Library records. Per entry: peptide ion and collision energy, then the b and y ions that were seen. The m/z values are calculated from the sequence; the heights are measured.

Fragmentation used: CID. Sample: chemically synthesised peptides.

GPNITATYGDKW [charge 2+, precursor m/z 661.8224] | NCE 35
205.097 51 y1
269.124 71 b3
333.192 97 y2
382.208 183 b4
385.179 1 y6^2
448.219 90 y3
471.222 3 y8^2
483.256 151 b5
505.241 219 y4
527.764 10 y9^2
554.293 130 b6
559.777 13 b11^2
584.785 10 y10^2
633.312 40 y11^2
655.341 1 b7
668.304 188 y5
769.352 305 y6
818.404 98 b8
840.389 450 y7
875.426 26 b9
941.436 999 y8
990.453 137 b10
1054.520 122 y9
1118.548 263 b11
1168.563 60 y10

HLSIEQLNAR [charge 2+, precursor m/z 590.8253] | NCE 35
175.119 4 y1
246.156 13 y2
251.150 564 b2
290.658 111 b5^2
301.174 1 y5^2
338.182 45 b3
354.687 1 b6^2
360.199 38 y3
411.229 1 b7^2
422.238 6 y7^2
451.266 26 b4
465.754 3 y8^2
468.251 3 b8^2
473.283 63 y4
503.769 6 b9^2
522.296 21 y9^2
580.309 38 b5
601.342 117 y5
708.367 27 b6
730.384 230 y6
821.452 30 b7
843.468 262 y7
930.500 999 y8
935.495 16 b8
1006.532 17 b9
1043.584 209 y9

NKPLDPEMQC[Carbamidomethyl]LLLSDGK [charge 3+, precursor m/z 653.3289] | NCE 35
204.134 80 y2
227.145 39 b4^2
243.145 80 b2
260.142 23 y5^2
284.658 6 b5^2
319.161 185 y3
333.184 12 b6^2
340.198 10 b3
373.226 16 y7^2
397.706 71 b7^2
406.193 698 y4
453.242 166 y8^2
453.282 166 b4
463.226 205 b8^2
517.271 163 y9^2
519.277 752 y5
527.255 190 b9^2
568.309 420 b5
582.791 451 y10^2
607.271 268 b10^2
632.361 573 y6
647.312 9 y11^2
663.813 204 b11^2
665.362 65 b6
695.839 621 y12^2
720.355 781 b12^2
745.445 393 y7
753.352 113 y13^2
776.897 999 b13^2
794.404 432 b7
820.413 452 b14^2
858.421 863 y15^2
877.926 349 b15^2
905.476 497 y8
906.437 301 b16^2
922.468 16 y16^2
925.445 149 b8
1033.535 255 y9
1053.503 67 b9
1164.575 80 y10
1213.534 12 b10
1293.618 10 y11
1326.618 6 b11
1390.671 10 y12
1439.702 1 b12
1505.697 1 y13

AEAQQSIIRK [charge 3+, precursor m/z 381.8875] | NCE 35
147.113 2 y1
152.111 1 y2^2
201.087 111 b2
208.653 1 y3^2
265.195 3 y4^2
272.124 6 b3
303.214 2 y2
308.711 5 y5^2
372.740 13 y6^2
400.183 1 b4
416.298 10 y3
436.769 30 y7^2
472.288 999 y8^2
499.275 2 b9^2
528.241 35 b5
529.382 6 y4
536.809 70 y9^2
615.273 2 b6
616.414 3 y5
728.357 1 b7
744.473 3 y6
872.531 1 y7

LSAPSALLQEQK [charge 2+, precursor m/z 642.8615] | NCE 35
201.123 9 b2
272.160 18 b3
275.171 28 y2
369.213 14 b4
404.214 59 y3
415.243 1 y7^2
456.245 10 b5
458.759 7 y8^2
507.285 999 y9^2
527.282 42 b6
532.273 147 y4
542.803 676 y10^2
586.320 33 y11^2
645.357 5 y5
753.451 51 b8
758.441 124 y6
829.478 52 y7
881.509 56 b9
916.510 56 y8
1010.552 34 b10
1013.563 462 y9
1084.600 75 y10
1138.610 42 b11
1171.632 16 y11